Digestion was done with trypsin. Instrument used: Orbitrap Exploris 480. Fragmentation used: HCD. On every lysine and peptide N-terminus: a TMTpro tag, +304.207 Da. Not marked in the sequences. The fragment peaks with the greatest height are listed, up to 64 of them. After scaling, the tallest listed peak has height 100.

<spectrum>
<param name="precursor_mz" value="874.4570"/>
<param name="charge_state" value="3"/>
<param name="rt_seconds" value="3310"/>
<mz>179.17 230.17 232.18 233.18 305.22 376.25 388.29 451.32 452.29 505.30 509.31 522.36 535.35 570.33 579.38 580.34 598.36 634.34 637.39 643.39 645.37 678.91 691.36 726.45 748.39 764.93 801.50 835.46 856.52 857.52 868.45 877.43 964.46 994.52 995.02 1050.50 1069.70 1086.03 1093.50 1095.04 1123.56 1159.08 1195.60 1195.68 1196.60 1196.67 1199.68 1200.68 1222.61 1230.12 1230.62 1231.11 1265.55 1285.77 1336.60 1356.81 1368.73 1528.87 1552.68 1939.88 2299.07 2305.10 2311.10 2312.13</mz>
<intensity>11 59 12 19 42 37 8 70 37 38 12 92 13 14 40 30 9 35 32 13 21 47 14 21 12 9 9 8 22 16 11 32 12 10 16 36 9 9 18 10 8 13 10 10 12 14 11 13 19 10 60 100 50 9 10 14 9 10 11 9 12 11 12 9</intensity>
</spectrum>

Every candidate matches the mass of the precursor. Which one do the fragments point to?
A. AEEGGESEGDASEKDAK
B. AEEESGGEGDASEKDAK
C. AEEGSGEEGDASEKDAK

A.

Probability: 99%
Annotation: 305.22 (cleaved tag), 376.25 (b1), 451.32 (y1), 505.30 (b2), 522.36 (y2), 535.35 (y4++), 634.34 (b3), 637.39 (y3), 643.39 (y6++), 678.91 (y7++), 691.36 (b4), 748.39 (b5), 764.93 (y9++), 868.45 (p-H2O+++), 877.43 (b6), 964.46 (b7), 994.52 (y14++), 995.02 (y14++ isotope), 1050.50 (b15++), 1069.70 (y4), 1086.03 (b16++), 1093.50 (b8), 1123.56 (y16++), 1265.55 (b10), 1285.77 (y6), 1336.60 (b11), 1356.81 (y7), 1528.87 (y9), 1552.68 (b13)